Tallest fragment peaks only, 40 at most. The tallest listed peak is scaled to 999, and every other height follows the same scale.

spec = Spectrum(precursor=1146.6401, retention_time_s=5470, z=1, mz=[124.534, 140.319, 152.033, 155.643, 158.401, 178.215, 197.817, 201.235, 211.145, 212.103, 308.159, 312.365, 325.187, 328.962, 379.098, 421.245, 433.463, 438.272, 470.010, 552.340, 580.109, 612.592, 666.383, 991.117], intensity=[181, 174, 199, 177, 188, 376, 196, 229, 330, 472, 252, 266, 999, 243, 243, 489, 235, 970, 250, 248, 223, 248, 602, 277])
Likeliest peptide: NPLLIDVVTY
How sure: 90%
Calculated monoisotopic mass: 1145.6332 Da; Precursor error: -0.4 ppm; Share of listed intensity explained: 41%; Source protein: Apolipoprotein B-100 (APOB, P04114); Residues: 404-413
Identified fragments: 212.10 is b2, 325.19 is b3, 438.27 is b4, 552.34 is int. PLLID, 666.38 is b6

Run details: The specimen is from Homo sapiens. The study maps HLA class I peptides presented by primary hepatocytes isolated from liver tissue of patients with HBV infection and/or hepatocellular carcinoma, to find HBV-derived and tumour-associated antigen peptides for immunotherapy. Hepatocytes from tumour-free and tumour tissues were isolated without perfusion, HLA-I complexes were immunoprecipitated, and the eluted peptides were identified by LC-MS/MS. Recorded for this sample: extract: HLA-I bound peptides (immunoprecipitation). These are peptides measured without any protease digest. Acquisition: HCD on Orbitrap Fusion Lumos.